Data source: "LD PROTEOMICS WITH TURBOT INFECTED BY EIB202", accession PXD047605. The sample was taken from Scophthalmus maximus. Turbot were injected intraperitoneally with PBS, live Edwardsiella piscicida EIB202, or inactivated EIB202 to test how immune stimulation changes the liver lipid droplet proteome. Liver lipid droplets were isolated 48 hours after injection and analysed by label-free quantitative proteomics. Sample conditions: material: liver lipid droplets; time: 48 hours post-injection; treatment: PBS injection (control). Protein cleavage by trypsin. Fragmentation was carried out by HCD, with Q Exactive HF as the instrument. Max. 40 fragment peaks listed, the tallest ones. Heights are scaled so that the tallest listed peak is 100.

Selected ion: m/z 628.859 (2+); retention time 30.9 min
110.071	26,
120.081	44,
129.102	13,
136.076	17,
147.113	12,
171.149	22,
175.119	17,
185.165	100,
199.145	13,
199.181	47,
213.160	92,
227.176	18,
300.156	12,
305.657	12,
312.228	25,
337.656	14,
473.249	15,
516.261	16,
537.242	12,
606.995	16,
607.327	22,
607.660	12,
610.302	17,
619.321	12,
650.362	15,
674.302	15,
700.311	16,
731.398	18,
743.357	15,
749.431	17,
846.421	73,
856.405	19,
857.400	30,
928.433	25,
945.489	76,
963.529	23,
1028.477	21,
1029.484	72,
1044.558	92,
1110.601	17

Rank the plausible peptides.
1. LVVVDEQEVVK 0.99

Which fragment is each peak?
y1-H2O (129.102), y1 (147.113), VV-CO internal (171.149), a2 (185.165), VV internal (199.145), b2 (213.160), b3 (312.228), y8²⁺ (473.249), y6 (731.398), y7 (846.421), y8 (945.489), y9 (1044.558), b10 (1110.601)

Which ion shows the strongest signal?
The peak at m/z 185.165 comes from a2, that is, the first 2 residues (LV), charge 1+, minus CO.

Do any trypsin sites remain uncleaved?
Count: 0.